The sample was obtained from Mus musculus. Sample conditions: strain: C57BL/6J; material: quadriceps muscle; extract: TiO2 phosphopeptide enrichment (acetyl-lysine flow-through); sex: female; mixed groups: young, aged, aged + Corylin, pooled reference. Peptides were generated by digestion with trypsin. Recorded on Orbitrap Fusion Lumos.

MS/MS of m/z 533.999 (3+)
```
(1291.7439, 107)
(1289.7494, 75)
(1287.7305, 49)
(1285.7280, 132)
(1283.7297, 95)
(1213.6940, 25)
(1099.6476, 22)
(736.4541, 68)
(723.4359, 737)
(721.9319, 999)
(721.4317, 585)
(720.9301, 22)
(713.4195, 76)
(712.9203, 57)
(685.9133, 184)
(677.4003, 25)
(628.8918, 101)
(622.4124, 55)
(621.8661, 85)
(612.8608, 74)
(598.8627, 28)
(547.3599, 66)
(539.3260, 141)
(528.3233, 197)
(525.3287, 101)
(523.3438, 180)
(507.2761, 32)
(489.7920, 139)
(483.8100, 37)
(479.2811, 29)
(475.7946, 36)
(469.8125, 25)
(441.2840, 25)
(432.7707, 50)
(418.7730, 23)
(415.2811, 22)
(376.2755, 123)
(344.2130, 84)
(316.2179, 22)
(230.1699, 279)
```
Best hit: [TMT6plex]-NYK[TMT6plex]NVFK[TMT6plex] [99%]
Theoretical neutral mass: 1598.9753 Da
Share of listed intensity explained: 31%
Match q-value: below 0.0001
Source protein: Calsequestrin-1 (Casq1, O09165)
Protein positions: 56-62
Order not shown by the fragments: none
Annotation:
```
(1291.7439, 107) = unknown
(1289.7494, 75) = unknown
(1287.7305, 49) = unknown
(1285.7280, 132) = unknown
(1283.7297, 95) = unknown
(1213.6940, 25) = unknown
(1099.6476, 22) = unknown
(736.4541, 68) = y4
(723.4359, 737) = unknown
(721.9319, 999) = unknown
(721.4317, 585) = unknown
(720.9301, 22) = unknown
(713.4195, 76) = unknown
(712.9203, 57) = unknown
(685.9133, 184) = unknown
(677.4003, 25) = unknown
(628.8918, 101) = y6++
(622.4124, 55) = y3
(621.8661, 85) = unknown
(612.8608, 74) = b6++
(598.8627, 28) = unknown
(547.3599, 66) = y5++
(539.3260, 141) = b5++
(528.3233, 197) = precursor-NH3+++
(525.3287, 101) = unknown
(523.3438, 180) = y2
(507.2761, 32) = b2
(489.7920, 139) = b4++
(483.8100, 37) = unknown
(479.2811, 29) = a2
(475.7946, 36) = unknown
(469.8125, 25) = unknown
(441.2840, 25) = unknown
(432.7707, 50) = b3++
(418.7730, 23) = unknown
(415.2811, 22) = unknown
(376.2755, 123) = y1
(344.2130, 84) = b1
(316.2179, 22) = a1
(230.1699, 279) = tag ion
```